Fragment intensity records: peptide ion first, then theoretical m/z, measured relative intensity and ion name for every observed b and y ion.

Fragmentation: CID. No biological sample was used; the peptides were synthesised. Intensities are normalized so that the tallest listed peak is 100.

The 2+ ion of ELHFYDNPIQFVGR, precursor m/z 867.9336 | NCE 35
331.209 4 y3
380.193 15 b3
408.740 1 y7++
460.201 1 b7++
478.277 14 y4
523.275 1 y9++
527.261 11 b4
565.269 1 b9++
606.336 12 y5
629.299 1 b10++
678.341 1 y11++
690.325 10 b5
719.420 2 y6
746.870 100 y12++
752.367 1 b12++
780.878 1 b13++
803.412 19 y13++
805.352 18 b6
816.473 29 y7
919.394 11 b7
930.516 40 y8
1016.447 1 b8
1045.542 33 y9
1129.531 6 b9
1208.606 53 y10
1257.590 8 b10
1355.674 35 y11
1404.658 5 b11
1492.733 1 y12
1503.727 10 b12
1560.748 1 b13

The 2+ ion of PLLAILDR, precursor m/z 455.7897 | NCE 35
175.119 8 y1
211.144 35 b2
290.146 16 y2
294.179 1 y5++
324.228 20 b3
350.721 1 y6++
395.265 20 b4
403.230 21 y3
407.263 2 y7++
508.349 13 b5
516.314 24 y4
587.351 43 y5
621.433 14 b6
700.435 100 y6
736.460 7 b7
813.519 10 y7

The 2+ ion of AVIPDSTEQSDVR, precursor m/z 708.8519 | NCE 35
274.187 5 y2
284.197 4 b3
367.177 1 y6++
381.250 1 b4
389.214 1 y3
417.701 1 y7++
461.217 1 y8++
476.246 1 y4
496.277 1 b5
518.731 1 y9++
567.257 100 y10++
583.309 1 b6
604.305 2 y5
623.799 27 y11++
673.333 1 y12++
684.356 1 b7
733.348 2 y6
813.399 1 b8
834.395 2 y7
921.427 3 y8
941.457 1 b9
1028.490 1 b10
1036.454 1 y9
1133.507 40 y10
1143.516 2 b11
1242.585 1 b12
1246.591 1 y11

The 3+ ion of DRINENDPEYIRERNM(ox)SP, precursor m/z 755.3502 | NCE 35
250.135 1 b4++
272.135 1 b2
310.645 1 y5++
350.138 1 y3
385.219 1 b3
429.191 1 b7++
464.181 1 y4
477.717 1 b8++
499.262 1 b4
542.239 1 b9++
591.290 5 y9++
620.282 1 y5
623.770 2 b10++
628.305 3 b5
655.812 4 y10++
680.312 2 b11++
704.338 100 y11++
742.348 4 b6
749.325 1 y6
761.851 1 y12++
818.873 1 y13++
822.884 3 b13++
857.375 58 b7
883.394 1 y14++
900.935 1 b14++
905.426 1 y7
940.416 2 y15++
954.428 1 b8
957.956 1 b15++
996.958 2 y16++
1018.510 1 y8
1031.474 1 b16++
1083.470 2 b9
1246.533 1 b10
1359.618 1 b11

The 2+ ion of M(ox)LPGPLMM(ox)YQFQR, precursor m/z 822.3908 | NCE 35
261.127 3 b2
303.178 1 y2
358.180 1 b3
415.201 2 b4
450.246 3 y3
510.225 1 y7++
512.254 2 b5
578.305 3 y4
615.294 2 y9++
625.338 2 b6
643.805 1 y10++
692.331 100 y11++
741.368 5 y5
748.873 4 y12++
756.378 3 b7
888.403 1 y6
1019.444 3 y7
1066.477 4 b9
1132.528 1 y8
1229.581 5 y9
1286.602 2 y10
1341.604 2 b11
1383.655 12 y11
1469.663 4 b12
1496.739 1 y12

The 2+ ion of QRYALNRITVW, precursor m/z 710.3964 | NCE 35
205.097 9 y1
285.167 14 b2
304.166 12 y2
405.213 3 y3
448.230 7 b3
451.266 41 y7++
451.751 41 b7++
508.293 17 b8++
518.297 8 y4
519.267 20 b4
558.817 44 b9++
568.317 28 y9++
608.352 100 b10++
632.352 19 b5
646.367 47 y10++
674.398 30 y5
746.394 11 b6
788.441 16 y6
901.525 13 y7
902.495 12 b7
972.562 20 y8
1015.580 4 b8
1116.627 4 b9
1135.626 52 y9
1215.696 8 b10
1291.727 2 y10

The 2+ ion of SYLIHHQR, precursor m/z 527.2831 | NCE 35
175.119 4 y1
251.103 29 b2
289.151 17 y4++
303.178 18 y2
345.693 20 y5++
364.187 53 b3
402.235 50 y6++
440.227 64 b7++
440.236 64 y3
477.271 14 b4
483.767 7 y7++
577.295 100 y4
614.330 25 b5
690.379 44 y5
751.389 15 b6
803.464 20 y6
879.447 9 b7
966.527 1 y7

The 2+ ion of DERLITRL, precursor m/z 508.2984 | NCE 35
245.077 1 b2
288.203 1 y2
308.213 1 y5++
314.177 1 b5++
364.701 1 b6++
386.264 12 y6++
389.251 2 y3
401.178 1 b3
442.751 6 b7++
450.785 100 y7++
502.335 2 y4
514.262 1 b4
615.419 3 y5
627.346 2 b5
728.394 1 b6
771.520 1 y6
884.495 1 b7